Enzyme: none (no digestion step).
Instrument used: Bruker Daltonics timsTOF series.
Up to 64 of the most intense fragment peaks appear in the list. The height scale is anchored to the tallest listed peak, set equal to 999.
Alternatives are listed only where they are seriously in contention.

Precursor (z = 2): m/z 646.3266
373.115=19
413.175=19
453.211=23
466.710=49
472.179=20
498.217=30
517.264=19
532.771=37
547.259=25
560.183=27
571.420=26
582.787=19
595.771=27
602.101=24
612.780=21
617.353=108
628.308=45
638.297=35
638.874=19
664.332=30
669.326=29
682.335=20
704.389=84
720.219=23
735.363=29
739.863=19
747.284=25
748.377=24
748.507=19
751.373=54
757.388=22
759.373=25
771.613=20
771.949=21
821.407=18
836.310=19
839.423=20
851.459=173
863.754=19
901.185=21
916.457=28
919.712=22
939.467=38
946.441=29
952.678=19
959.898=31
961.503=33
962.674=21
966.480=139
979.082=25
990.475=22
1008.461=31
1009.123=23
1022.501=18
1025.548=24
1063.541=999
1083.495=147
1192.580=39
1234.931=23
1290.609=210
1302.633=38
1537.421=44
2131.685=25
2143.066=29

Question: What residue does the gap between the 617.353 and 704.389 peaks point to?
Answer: Gap: 87.036 | Match: serine (S) | Residue mass: 87.032

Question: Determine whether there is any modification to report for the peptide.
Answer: No, there is none to report.

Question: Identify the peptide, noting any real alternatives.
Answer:
1) VEPDFSSIERL: 99%

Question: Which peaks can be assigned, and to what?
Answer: 617.353 = y5, 704.389 = y6, 851.459 = y7, 966.480 = y8, 1063.541 = y9, 1192.580 = y10

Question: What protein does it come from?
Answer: Inverted formin-2 (INF2, Q27J81), residues 595 to 605.

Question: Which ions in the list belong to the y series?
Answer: y5, y6, y7, y8, y9 and y10.

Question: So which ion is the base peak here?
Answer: m/z 1063.541 represents y9, namely the last 9 residues (PDFSSIERL), charge 1+.